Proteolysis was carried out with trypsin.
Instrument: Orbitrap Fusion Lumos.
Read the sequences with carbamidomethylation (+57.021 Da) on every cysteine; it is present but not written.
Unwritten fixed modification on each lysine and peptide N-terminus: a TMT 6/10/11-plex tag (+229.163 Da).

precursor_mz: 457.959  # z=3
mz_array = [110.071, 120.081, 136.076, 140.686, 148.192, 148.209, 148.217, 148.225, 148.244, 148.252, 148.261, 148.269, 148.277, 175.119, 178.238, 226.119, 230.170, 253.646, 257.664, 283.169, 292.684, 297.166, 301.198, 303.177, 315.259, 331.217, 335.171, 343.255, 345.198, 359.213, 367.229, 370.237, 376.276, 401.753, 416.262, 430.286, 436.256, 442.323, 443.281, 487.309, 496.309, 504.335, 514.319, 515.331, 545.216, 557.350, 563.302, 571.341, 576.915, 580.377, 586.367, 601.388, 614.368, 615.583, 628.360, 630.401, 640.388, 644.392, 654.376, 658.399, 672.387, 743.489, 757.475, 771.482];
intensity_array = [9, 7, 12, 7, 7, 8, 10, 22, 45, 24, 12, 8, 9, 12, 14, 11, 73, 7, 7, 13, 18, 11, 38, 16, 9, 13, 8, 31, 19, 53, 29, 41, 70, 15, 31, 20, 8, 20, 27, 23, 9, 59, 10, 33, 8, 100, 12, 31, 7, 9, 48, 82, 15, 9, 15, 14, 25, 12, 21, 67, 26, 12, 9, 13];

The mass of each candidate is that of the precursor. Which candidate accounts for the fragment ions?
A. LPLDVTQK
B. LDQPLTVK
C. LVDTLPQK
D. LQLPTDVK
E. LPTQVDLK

The answer is C, LVDTLPQK.

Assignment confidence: firm
Fragment annotation: 376.28 (y(1)), 504.34 (y(2)), 601.39 (y(3)), 301.20 (y(3)++), 343.26 (b(1)), 442.32 (b(2)), 557.35 (b(3)), 658.40 (b(4)), 771.48 (b(5)), 487.31 (y(2)-NH3), 292.68 (y(3)-NH3++), 640.39 (b(4)-H2O), 315.26 (a(1)), 630.40 (a(4)), 743.49 (a(5)), 230.17 (whole tag)